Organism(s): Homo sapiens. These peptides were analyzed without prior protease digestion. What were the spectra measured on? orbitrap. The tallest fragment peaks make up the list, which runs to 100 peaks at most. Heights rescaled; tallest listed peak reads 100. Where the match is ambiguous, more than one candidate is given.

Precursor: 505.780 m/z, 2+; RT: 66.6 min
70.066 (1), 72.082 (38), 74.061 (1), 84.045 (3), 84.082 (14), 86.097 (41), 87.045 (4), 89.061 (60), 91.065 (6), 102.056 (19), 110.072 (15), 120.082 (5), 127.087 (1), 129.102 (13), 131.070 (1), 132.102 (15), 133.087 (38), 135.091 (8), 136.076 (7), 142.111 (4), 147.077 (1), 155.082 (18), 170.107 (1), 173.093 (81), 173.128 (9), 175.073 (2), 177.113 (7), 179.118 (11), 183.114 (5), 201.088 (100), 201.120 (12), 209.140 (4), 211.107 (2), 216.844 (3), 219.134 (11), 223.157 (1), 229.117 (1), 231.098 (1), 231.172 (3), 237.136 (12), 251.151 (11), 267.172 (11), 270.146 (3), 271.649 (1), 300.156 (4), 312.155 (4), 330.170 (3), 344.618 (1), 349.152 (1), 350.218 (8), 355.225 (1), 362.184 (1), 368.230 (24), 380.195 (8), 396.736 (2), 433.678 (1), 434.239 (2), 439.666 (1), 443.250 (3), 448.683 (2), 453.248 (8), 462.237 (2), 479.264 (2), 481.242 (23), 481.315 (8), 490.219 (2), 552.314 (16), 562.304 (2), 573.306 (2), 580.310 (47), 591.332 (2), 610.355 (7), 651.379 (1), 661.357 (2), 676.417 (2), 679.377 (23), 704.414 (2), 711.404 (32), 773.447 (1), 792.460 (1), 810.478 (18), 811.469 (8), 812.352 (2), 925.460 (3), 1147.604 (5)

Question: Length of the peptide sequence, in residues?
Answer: Peptide length = 9 residues.

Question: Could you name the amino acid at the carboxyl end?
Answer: Leucine or isoleucine (L/I).

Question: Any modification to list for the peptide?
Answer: Nope.

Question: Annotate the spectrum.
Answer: 132.10 = y1 +I, 231.17 = y2 +V, 368.23 = y3 +H, 481.32 = y4 +L, 610.36 = y5 +E, 711.40 = y6 +T, 810.48 = y7 +V, 201.09 = b2 +AE, 300.16 = b3 +V, 350.22 = y3-H2O, 792.46 = y7-H2O, 396.74 = y7-H2O^2, 173.09 = a2, 209.14 = internal HV-CO, 211.11 = internal EV-H2O, 223.16 = internal LH-CO, 229.12 = internal EV, 231.10 = internal TE, 237.14 = internal HV, 251.15 = internal LH, 362.18 = internal ELH-H2O, 380.20 = internal ELH, 443.25 = internal VTEL, 479.26 = internal ELHV, 481.24 = internal TELH, 72.08 = Imm-V, 74.06 = Imm-T, 84.05 = Imm-E-H2O, 86.10 = Imm-L/I, 102.06 = Imm-E, 110.07 = Imm-H

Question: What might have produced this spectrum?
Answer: AEVTELHVI
Match confidence: very high, 99%